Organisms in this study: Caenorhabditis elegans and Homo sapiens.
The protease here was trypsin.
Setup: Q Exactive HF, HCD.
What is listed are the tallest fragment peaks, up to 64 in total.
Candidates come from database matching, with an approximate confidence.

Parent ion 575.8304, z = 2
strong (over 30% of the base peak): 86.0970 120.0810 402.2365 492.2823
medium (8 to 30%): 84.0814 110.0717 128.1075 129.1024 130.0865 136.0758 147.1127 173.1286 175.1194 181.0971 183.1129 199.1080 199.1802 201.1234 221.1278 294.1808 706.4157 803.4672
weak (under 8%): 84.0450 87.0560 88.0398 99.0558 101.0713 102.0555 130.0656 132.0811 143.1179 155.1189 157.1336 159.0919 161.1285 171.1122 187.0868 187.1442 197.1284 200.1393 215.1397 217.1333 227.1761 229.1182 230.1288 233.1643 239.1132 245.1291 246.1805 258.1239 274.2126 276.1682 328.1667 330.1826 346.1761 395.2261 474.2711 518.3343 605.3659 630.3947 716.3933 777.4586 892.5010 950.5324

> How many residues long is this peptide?
10 residues long.

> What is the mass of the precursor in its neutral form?
A neutral mass of 1149.646 Da follows from (m/z − 1.00728) × 2.

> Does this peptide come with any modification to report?
Modifications to report: none.

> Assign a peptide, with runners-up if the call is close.
VTFPTIPTFK
Probability: 0.99
Other contenders: nothing close

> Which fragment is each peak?
120.0810 is imm(F), 86.0970 is imm(L/I), 492.2823 is y4, 402.2365 is y7 2+, 201.1234 is b2, 173.1286 is a2, 803.4672 is y7, 183.1129 is b2-H2O, 294.1808 is y2, 147.1127 is y1, 129.1024 is y1-H2O, 130.0865 is y1-NH3, 84.0814 is imm(K-NH3), 199.1080 is internal-PT, 706.4157 is y6, 181.0971 is internal-PT-H2O, 474.2711 is y4-H2O, 217.1333 is internal-FP-CO, 328.1667 is internal-TFP-H2O, 346.1761 is internal-TFP, 187.1442 is internal-TI-CO, 605.3659 is y5, 171.1122 is internal-PT-CO, 330.1826 is b3-H2O, 197.1284 is internal-TI-H2O, 245.1291 is internal-FP, 950.5324 is y8, 276.1682 is y2-H2O, 215.1397 is internal-TI, 395.2261 is y3

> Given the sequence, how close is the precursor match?
Theoretical m/z 575.8290; mass error +2.5 ppm.

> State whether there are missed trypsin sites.
No missed sites.

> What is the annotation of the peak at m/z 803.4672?
m/z 803.4672 is assigned as y7, that is, the last 7 residues (PTIPTFK), charge 1+.

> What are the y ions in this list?
y1, y2, y3, y4, y5, y6, y7 and y8.